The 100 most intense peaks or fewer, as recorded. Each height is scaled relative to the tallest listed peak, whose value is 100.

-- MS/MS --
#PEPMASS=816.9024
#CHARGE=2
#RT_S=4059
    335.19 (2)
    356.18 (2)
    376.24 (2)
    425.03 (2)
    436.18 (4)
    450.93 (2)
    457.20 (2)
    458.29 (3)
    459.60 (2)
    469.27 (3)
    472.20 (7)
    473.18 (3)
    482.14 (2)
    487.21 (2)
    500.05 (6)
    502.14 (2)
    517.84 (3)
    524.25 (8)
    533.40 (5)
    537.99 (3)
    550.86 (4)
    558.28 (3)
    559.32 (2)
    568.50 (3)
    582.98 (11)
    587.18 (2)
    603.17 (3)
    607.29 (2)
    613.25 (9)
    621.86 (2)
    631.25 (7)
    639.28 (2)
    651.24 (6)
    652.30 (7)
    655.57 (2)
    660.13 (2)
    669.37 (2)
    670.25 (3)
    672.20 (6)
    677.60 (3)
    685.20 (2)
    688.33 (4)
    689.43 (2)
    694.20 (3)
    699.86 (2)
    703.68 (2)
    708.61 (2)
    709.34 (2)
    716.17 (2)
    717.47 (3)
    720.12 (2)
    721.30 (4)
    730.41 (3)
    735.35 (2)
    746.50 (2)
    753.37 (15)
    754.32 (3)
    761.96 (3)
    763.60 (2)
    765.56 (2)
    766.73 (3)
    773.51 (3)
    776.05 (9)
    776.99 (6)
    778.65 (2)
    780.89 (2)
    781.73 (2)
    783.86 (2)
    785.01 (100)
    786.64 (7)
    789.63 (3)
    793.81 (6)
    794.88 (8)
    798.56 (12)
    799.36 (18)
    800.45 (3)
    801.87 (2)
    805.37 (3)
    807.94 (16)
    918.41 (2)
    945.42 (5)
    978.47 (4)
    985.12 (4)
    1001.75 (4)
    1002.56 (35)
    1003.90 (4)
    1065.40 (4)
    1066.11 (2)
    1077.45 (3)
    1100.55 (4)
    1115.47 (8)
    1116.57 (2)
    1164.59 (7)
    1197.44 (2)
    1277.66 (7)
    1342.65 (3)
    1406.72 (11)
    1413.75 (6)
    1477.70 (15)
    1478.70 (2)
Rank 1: (tmt)-LESEETM(ox)VLEAH (very strong, 99%)
PTMs: a TMT 6/10/11-plex tag on the N-terminus and oxidation on M7 | Matched intensity: 17% | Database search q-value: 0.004 | Protein's organism: Homo sapiens | Precursor neutral mass: 1631.790 Da | Cleavage: one end was not made by the enzyme
What each peak is: 356.18 (y3), 469.27 (y4), 688.33 (b4), 689.43 (b4 isotope), 799.36 (b5-H2O), 807.94 (p-H2O++), 918.41 (b6), 945.42 (y8), 1164.59 (b8), 1277.66 (b9), 1406.72 (b10), 1477.70 (b11), 1478.70 (b11 isotope)

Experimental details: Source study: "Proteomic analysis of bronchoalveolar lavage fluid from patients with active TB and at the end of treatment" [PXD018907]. In terms of species, the sample is from Homo sapiens. Exploratory study of the host proteome in bronchoalveolar lavage fluid supernatant from tuberculosis patients, comparing active pretreatment TB cases with clinically cured patients at the end of standard 6-month therapy (one of whom later relapsed). All ten patient samples were multiplexed in a single TMT 10-plex set and fractionated into 10 fractions before LC-MS. Sample conditions: material: bronchoalveolar lavage fluid supernatant; mixed groups: active TB pretreatment and end of treatment in one TMT set; extract: albumin and IgG depleted, C18 StageTip fractionated peptides; fraction: fraction 1. Protein cleavage by trypsin. Data were collected with CID fragmentation on Orbitrap Fusion Lumos. Fragment tolerance: 0.5 m/z.